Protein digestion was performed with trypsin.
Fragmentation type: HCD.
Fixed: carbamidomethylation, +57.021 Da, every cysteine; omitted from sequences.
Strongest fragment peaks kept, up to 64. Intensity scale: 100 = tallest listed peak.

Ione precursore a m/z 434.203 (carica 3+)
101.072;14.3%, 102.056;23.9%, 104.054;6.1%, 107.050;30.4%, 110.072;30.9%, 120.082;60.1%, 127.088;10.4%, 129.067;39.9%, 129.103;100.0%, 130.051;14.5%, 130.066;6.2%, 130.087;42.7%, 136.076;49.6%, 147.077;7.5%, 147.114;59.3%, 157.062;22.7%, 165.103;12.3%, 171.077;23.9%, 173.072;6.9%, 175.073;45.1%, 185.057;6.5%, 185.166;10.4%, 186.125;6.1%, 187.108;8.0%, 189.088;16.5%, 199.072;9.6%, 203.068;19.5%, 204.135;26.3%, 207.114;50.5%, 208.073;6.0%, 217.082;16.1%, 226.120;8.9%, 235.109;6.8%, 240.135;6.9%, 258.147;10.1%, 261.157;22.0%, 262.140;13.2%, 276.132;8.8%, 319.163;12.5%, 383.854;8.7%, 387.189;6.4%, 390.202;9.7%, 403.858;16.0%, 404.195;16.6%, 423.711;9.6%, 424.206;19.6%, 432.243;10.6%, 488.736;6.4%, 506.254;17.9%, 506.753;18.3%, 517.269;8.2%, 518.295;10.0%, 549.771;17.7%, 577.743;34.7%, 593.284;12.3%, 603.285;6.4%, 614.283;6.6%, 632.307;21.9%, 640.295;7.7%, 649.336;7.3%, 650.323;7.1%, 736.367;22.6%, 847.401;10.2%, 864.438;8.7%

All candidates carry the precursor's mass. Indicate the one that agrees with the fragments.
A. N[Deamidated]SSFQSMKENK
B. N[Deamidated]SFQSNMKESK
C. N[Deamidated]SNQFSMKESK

Choice A (N[Deamidated]SSFQSMKENK).

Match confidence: 99%
Marked peaks: 147.114 y1 | 261.157 y2 | 390.202 y3 | 518.295 y4 | 649.336 y5 | 736.367 y6 | 864.438 y7 | 506.254 y8²⁺ | 549.771 y9²⁺ | 593.284 y10²⁺ | 203.068 b2 | 577.743 b10²⁺ | 129.103 y1-H2O | 130.087 y1-NH3 | 632.307 y5-NH3 | 847.401 y7-NH3 | 423.711 y7-H2O²⁺ | 424.206 y7-NH3²⁺ | 185.057 b2-H2O | 175.073 a2 | 101.072 imm(Q) | 102.056 imm(E) | 104.054 imm(M) | 120.082 imm(F) | 506.753 y8²⁺ 13C